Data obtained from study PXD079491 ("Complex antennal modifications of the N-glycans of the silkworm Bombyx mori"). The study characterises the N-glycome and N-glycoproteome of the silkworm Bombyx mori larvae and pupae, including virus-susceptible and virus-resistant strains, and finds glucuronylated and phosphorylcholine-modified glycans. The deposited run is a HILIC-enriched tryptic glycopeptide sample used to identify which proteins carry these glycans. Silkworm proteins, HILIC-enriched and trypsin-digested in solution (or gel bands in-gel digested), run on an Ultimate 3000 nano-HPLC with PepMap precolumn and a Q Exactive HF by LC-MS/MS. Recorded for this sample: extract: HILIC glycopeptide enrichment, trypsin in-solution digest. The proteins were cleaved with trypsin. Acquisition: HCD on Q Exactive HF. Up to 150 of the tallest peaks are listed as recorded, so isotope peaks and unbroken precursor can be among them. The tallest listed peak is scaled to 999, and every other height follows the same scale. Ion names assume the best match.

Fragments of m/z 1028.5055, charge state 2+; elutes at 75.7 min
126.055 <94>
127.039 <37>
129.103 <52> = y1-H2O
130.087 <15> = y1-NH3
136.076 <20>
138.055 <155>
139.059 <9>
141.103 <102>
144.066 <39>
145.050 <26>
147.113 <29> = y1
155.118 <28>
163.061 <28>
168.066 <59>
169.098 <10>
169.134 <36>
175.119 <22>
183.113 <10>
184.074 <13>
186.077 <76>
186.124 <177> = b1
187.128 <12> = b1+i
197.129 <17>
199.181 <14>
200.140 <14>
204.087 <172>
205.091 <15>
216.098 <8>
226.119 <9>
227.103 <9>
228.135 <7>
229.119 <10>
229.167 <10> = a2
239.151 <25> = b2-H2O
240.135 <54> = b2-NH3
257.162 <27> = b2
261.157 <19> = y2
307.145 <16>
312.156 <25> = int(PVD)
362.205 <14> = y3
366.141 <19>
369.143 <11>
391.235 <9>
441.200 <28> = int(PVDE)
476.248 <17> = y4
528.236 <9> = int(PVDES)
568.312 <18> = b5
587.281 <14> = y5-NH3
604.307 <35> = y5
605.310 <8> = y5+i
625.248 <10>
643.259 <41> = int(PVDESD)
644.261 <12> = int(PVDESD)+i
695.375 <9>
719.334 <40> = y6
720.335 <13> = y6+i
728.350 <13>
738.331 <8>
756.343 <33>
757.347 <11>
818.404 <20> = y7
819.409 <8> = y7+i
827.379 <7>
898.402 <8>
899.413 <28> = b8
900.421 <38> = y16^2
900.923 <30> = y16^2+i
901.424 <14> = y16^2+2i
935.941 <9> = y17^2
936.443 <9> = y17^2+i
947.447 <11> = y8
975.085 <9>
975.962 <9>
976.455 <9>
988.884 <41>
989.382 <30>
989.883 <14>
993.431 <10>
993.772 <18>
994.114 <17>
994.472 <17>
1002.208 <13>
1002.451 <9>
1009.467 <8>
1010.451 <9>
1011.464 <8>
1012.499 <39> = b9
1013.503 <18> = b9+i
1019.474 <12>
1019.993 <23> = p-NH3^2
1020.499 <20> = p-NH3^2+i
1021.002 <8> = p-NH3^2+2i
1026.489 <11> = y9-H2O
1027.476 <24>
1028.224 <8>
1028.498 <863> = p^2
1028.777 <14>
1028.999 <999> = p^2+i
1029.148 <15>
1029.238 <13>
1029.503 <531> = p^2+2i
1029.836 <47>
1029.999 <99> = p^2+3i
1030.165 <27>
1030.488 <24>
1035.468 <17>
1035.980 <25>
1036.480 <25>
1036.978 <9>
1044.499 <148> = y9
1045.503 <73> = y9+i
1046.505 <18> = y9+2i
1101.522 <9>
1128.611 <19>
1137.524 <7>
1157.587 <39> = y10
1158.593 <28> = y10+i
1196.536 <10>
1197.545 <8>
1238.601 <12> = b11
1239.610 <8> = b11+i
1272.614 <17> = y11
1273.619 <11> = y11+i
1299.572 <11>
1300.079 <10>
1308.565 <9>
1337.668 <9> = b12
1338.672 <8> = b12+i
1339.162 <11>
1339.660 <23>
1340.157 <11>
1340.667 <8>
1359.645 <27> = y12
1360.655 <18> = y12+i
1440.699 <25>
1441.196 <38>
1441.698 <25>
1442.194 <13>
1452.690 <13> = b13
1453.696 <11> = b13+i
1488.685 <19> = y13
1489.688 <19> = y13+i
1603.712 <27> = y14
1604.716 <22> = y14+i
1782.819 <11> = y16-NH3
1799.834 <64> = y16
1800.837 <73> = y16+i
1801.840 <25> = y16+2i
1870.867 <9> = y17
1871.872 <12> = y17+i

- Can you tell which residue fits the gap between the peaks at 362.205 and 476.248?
  The step is 114.043; asparagine (N) has residue mass 114.043 and matches it.

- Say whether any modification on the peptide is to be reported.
  Yes. Modification list: carbamidomethylation on the N-terminus.

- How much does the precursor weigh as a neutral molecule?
  From (m/z − 1.00728) × 2 we get 2054.996 Da.

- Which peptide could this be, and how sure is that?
  (cam)-KAPVDESDLPEVDQNTNK (good, 85%)

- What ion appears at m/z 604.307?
  That's y5 at m/z 604.307, in other words the last 5 residues (QNTNK), charge 1+.

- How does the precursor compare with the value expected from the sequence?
  Calculated m/z: 1028.4951; error: +10.1 ppm.

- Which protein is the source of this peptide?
  TLC domain-containing protein (101745731, A0A8R1WMH4), residues 348 to 365.

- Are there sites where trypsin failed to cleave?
  Yes, 1; the enzyme did not cut after K1.